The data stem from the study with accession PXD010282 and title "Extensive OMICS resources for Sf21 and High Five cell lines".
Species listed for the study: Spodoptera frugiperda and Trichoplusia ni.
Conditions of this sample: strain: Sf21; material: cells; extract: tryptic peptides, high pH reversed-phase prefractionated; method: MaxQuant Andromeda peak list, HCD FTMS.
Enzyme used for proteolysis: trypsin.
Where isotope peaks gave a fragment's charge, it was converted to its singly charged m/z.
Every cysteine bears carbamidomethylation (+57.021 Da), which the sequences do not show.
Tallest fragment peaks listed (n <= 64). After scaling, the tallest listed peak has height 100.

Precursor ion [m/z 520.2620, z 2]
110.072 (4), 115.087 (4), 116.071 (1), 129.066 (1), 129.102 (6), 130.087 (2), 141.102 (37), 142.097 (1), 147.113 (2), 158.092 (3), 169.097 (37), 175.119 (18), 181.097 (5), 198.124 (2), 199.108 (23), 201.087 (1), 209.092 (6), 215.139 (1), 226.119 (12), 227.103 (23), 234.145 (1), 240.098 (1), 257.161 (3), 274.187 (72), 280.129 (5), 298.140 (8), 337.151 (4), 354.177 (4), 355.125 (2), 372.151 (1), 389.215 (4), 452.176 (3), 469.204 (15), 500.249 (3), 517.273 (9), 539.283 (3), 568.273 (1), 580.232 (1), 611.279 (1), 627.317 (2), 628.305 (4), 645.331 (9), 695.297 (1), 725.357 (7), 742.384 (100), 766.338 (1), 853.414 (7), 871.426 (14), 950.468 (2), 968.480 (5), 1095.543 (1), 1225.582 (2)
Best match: APEPQQDVR
Probability: 0.99
PTMs: none
Monoisotopic mass: 1038.5094 Da
Precursor error: +0.0 ppm
Intensity explained: 90%
Backbone bonds with an ion: 8 of 8
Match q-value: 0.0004
Measured neutral mass: 1038.509 Da
Stretches of unproven order: none
What each peak is: 141.102 = a2, 158.092 = y1-NH3, 169.097 = b2, 175.119 = y1, 198.124 = int. PQ-CO, 199.108 = int. PE-CO, 209.092 = int. PE-H2O, 226.119 = int. PQ, 227.103 = int. PE, 257.161 = y2-NH3, 274.187 = y2, 280.129 = b3-H2O, 298.140 = b3, 354.177 = int. PQQ, 372.151 = int. QQD, 389.215 = y3, 469.204 = int. PQQD, 500.249 = y4-NH3, 517.273 = y4, 568.273 = int. PQQDV, 627.317 = y5-H2O, 628.305 = y5-NH3, 645.331 = y5, 695.297 = int. PEPQQD, 725.357 = y6-NH3, 742.384 = y6, 766.338 = b7, 853.414 = y7-H2O, 871.426 = y7, 950.468 = y8-H2O, 968.480 = y8